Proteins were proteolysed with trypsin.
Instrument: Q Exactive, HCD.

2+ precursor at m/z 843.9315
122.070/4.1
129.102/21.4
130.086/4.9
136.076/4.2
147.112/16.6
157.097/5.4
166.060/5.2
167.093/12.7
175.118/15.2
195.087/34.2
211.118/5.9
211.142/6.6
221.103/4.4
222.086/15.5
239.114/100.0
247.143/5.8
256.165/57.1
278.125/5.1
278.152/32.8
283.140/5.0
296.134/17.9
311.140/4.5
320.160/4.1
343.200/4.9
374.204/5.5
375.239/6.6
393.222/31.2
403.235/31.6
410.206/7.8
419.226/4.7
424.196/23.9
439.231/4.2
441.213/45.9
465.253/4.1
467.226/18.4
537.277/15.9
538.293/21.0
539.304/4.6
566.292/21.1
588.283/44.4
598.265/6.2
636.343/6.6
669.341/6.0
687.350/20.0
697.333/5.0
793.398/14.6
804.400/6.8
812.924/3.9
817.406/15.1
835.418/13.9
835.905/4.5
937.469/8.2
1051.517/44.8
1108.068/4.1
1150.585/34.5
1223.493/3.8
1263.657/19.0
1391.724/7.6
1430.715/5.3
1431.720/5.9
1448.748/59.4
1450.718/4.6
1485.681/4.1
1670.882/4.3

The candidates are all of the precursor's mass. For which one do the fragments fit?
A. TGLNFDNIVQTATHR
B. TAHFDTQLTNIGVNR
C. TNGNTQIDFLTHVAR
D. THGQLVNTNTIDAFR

Best fit: D
Looking at matched b and y ions, we get 2 for A, 2 for B, 2 for C and 14 for D.

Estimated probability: 0.99
Peak identities: HG-CO internal = 167.093 | y1 = 175.118 | HG internal = 195.087 | a2 = 211.118 | b2-H2O = 221.103 | b2 = 239.114 | b3-H2O = 278.125 | b3 = 296.134 | y3 = 393.222 | y7-NH3²⁺ = 410.206 | b4 = 424.196 | b5 = 537.277 | b6 = 636.343 | y12-H2O²⁺ = 687.350 | y14²⁺ = 793.398 | precursor-NH3²⁺ = 835.418 | y8 = 937.469 | y9 = 1051.517 | y10 = 1150.585 | y11 = 1263.657 | y12 = 1391.724 | y13-H2O = 1430.715 | y13-NH3 = 1431.720 | y13 = 1448.748